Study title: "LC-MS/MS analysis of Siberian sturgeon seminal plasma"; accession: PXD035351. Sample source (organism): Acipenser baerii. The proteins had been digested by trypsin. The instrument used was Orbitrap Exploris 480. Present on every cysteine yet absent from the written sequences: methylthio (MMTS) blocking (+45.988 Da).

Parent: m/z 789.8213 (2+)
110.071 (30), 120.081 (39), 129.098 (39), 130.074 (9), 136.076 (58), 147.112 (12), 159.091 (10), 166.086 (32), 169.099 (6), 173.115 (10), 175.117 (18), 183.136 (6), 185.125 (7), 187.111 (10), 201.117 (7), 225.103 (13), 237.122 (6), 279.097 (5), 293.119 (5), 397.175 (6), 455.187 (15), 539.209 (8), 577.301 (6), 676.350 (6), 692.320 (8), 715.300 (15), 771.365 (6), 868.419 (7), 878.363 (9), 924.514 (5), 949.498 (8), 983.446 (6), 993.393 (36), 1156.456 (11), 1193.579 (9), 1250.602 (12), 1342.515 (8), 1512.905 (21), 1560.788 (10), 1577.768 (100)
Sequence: SHTEPYYDYEGAF [secure]
Formula: C73H91N15O25
Error: -1.9 ppm
Bond coverage: 7 of 12
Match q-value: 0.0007
Observed mass: 1577.628 Da
Specificity: one end was not made by the enzyme
Stretches of unproven order: S1-E4, P5-Y6, E10-G11
Fragment ions: 166.086: y1 +F, 237.122: y2 +A, 455.187: b4, 715.300: b6 +PY, 878.363: b7 +Y, 993.393: b8 +D, 1156.456: b9 +Y, 1342.515: b11 +EG, 279.097: internal YD, 539.209: internal PYYD, 110.071: H immonium, 120.081: F immonium, 136.076: Y immonium